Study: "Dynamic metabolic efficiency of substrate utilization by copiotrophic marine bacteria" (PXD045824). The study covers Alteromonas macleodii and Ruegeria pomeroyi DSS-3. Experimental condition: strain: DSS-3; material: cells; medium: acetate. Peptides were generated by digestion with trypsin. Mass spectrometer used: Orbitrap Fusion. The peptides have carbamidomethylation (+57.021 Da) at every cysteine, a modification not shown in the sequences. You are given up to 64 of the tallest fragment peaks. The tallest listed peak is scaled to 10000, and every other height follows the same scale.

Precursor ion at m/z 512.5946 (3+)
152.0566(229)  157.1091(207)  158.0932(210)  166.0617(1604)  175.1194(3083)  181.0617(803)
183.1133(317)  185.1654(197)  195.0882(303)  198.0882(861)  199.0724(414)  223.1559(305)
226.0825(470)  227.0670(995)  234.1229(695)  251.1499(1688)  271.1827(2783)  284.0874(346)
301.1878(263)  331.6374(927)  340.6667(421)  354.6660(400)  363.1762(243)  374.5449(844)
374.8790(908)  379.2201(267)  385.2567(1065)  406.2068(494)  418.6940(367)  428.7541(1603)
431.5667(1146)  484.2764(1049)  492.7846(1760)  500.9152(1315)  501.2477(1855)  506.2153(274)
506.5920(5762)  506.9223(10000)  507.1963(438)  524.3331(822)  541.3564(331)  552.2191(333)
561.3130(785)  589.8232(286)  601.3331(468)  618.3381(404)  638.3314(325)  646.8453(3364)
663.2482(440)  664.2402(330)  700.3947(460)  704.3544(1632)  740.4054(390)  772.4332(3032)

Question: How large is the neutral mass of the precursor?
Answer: Mass (neutral) 1534.762 Da, computed as (m/z − 1.00728) × 3.

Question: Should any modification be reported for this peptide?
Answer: No modification to report.

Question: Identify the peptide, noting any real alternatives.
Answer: QDGGGHQVSEPLRR 99%

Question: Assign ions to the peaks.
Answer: y1 = 175.12, y4 = 541.36, y4 2+ = 271.18, y6 2+ = 379.22, y7 2+ = 428.75, y8 2+ = 492.78, y9 2+ = 561.31, y10 2+ = 589.82, y11 2+ = 618.34, y12 2+ = 646.85, y12 3+ = 431.57, y13 2+ = 704.35, b6 = 552.22, y1-H2O = 157.11, y1-NH3 = 158.09, y4-NH3 = 524.33, y6-NH3 = 740.41, y12-NH3 2+ = 638.33, b2-H2O = 226.08, b2-NH3 = 227.07, b3-NH3 = 284.09, b7-NH3 = 663.25, b7-H2O 2+ = 331.64, p-H2O 3+ = 506.59, p-NH3 3+ = 506.92, internal GH = 195.09